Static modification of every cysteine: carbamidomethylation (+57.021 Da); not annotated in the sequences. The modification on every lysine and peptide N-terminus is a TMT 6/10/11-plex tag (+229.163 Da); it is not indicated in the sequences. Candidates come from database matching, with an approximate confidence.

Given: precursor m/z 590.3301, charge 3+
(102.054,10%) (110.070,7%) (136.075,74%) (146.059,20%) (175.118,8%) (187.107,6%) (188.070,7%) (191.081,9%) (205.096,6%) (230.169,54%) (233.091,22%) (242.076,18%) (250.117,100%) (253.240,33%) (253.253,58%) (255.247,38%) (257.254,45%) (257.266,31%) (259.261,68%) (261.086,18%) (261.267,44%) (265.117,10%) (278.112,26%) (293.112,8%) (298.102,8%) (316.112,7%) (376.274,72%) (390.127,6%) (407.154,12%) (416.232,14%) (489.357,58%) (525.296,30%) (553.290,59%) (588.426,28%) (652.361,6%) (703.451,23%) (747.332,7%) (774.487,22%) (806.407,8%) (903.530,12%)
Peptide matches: {"EGHVLVVDEADK": "90%"}
PTMs: only the fixed ones
Formula: C72[13C]8H131N17[15N]2O25
Explained intensity: 24%
Bonds covered: 5 of 11
Source protein: von Willebrand factor A domain-containing protein 8 (MGAL_10B043126, A0A8B6DXY2)
Protein positions: 821-832
Observed mass: 1767.968 Da
Residues whose order the peaks leave open: E1-G2, L5-V7, D8-D11
What each peak is:
102.054 → E immonium
110.070 → H immonium
230.169 → whole tag
376.274 → y1
416.232 → b2
525.296 → a3
553.290 → b3
652.361 → b4
806.407 → y5

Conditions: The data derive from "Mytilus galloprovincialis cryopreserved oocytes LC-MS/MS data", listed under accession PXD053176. The sample analysed here came from Mytilus galloprovincialis. Conditions of this sample: material: oocytes; multiplexed conditions: seawater control, DMSO 1.5 M, ethylene glycol 1.5 M, each cryoprotectant with flash freezing or monitored slow freezing; fraction: 1. Digested with trypsin. Which instrument? LTQ Orbitrap Elite.